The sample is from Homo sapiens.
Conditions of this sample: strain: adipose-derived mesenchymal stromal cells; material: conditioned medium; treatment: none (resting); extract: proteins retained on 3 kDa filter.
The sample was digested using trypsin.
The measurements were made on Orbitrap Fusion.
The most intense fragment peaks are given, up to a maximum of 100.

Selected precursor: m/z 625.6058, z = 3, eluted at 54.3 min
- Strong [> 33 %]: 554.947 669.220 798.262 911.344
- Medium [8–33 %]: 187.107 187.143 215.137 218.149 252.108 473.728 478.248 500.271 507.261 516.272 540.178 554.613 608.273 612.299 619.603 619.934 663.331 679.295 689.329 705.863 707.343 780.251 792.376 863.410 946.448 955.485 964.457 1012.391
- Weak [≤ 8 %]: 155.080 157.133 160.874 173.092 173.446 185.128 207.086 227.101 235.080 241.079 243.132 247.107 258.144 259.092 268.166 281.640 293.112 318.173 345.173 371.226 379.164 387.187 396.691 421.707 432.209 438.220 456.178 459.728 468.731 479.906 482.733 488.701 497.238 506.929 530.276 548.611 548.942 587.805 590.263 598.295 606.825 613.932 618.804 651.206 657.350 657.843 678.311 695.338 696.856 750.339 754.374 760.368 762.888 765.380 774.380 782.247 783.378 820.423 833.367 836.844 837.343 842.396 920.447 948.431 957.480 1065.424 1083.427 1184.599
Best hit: LAK(cm)EYEATLEEC(cm)C(cm)AK, probability 70%
Measured neutral mass: 1873.796 Da
Assigned peaks: 218.149 = y2, 379.164 = y3, 540.178 = y4, 669.220 = y5, 798.262 = y6, 911.344 = y7, 456.178 = y7 2+, 1012.391 = y8, 1083.427 = y9, 185.128 = b2, 371.226 = b3, 500.271 = b4, 663.331 = b5, 792.376 = b6, 396.691 = b6 2+, 863.410 = b7, 432.209 = b7 2+, 964.457 = b8, 482.733 = b8 2+, 651.206 = y5-H2O, 780.251 = y6-H2O, 1065.424 = y9-H2O, 836.844 = y13-H2O 2+, 946.448 = b8-H2O, 473.728 = b8-H2O 2+, 530.276 = b9-H2O 2+, 157.133 = a2, 619.603 = prec-H2O 3+, 619.934 = prec-NH3 3+, 155.080 = int AT-H2O, 173.092 = int AT, 187.143 = int TL-CO, 215.137 = int TL, 241.079 = int EE-H2O, 243.132 = int LE, 258.144 = int AK(cm), 259.092 = int EE, 293.112 = int EY, 387.187 = int AK(cm)E, 837.343 = y13-H2O 2+ isotope